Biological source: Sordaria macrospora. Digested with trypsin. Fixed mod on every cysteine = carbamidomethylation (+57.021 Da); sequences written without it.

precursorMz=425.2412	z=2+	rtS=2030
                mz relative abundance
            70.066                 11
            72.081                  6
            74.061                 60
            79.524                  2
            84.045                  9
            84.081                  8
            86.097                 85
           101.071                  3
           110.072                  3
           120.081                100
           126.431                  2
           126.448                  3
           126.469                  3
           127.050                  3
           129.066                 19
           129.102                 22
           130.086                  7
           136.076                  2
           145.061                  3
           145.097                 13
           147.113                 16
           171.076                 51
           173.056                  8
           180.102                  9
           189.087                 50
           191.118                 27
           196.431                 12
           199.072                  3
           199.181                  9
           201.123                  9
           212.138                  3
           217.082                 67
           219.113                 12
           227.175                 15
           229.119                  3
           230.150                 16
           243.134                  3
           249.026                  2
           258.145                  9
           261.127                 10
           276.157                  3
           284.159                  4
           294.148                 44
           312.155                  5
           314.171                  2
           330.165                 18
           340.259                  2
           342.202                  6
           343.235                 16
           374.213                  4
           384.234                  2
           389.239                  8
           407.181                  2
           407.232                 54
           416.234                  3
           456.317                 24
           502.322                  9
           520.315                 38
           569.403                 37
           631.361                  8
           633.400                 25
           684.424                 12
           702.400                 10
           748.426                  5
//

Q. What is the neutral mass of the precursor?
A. The value is 848.468 Da, the product of (m/z − 1.00728) and 2.

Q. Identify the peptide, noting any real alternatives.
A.
#1 TDLLLM[+15.9949]K - 99%

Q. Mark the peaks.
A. 147.113 [y1], 294.148 [y2], 407.232 [y3], 520.315 [y4], 633.400 [y5], 748.426 [y6], 217.082 [b2], 330.165 [b3], 129.102 [y1-H2O], 130.086 [y1-NH3], 230.150 [y2-CH4SO], 343.235 [y3-CH4SO], 456.317 [y4-CH4SO], 569.403 [y5-CH4SO], 684.424 [y6-CH4SO], 199.072 [b2-H2O], 312.155 [b3-H2O], 74.061 [a1], 189.087 [a2], 416.234 [p-H2O(2+)], 199.181 [int(LL-CO)], 201.123 [int(DL-CO)], 227.175 [int(LL)], 229.119 [int(DL)], 261.127 [int(LM[+15.9949])], 340.259 [int(LLL)], 342.202 [int(DLL)], 374.213 [int(LLM[+15.9949])], 84.081 [Imm-K-NH3], 86.097 [Imm-L/I]

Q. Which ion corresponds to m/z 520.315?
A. m/z 520.315 is labelled y4, which refers to the last 4 residues (LLMK), charge 1+.